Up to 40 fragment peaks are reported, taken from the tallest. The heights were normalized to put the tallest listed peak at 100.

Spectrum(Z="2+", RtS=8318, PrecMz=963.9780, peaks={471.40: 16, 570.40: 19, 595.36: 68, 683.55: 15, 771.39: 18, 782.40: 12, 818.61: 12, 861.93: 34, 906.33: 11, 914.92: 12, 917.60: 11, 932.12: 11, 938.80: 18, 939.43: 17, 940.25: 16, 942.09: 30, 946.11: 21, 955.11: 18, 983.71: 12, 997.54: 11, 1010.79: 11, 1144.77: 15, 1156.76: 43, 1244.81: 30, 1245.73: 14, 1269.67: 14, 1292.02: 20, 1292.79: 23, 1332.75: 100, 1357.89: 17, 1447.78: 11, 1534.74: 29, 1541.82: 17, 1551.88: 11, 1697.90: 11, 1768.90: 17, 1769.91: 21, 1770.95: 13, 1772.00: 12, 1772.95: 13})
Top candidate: [TMT6plex]-YSDSTFTFTYVGGPR - secure
PTMs: a TMT 6/10/11-plex tag on the N-terminus
Monoisotopic mass: 1925.9362 Da
Precursor mass error: +2.7 ppm
Matched intensity: 34%
Neutral mass: 1925.941 Da
Residues whose order the peaks leave open: T7-V11, G12-R15
What each peak is: 997.54 = y9, 1144.77 = y10, 1245.73 = y11, 1332.75 = y12, 1447.78 = y13, 1534.74 = y14, 595.36 = b3, 1541.82 = b11, 955.11 = precursor-H2O 2+

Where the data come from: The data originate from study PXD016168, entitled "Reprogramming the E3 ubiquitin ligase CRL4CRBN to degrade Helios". The sample was obtained from Homo sapiens. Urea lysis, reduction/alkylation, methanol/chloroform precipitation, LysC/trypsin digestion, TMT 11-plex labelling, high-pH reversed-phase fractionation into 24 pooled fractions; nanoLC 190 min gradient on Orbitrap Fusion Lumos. Experimental condition: run type: fraction series; strain: Jurkat; material: cells; health: T-cell acute lymphoblastic leukemia cell line; time: 4 hours; tmt channels: vehicle (DMSO) x3, ALV1 1 µM, ALV2 1 µM; fraction: 21. For digestion, trypsin was used. MS2 spectra: CID, acquired on Orbitrap Fusion Lumos. Fragments were measured at unit resolution, so match them within 0.5 m/z.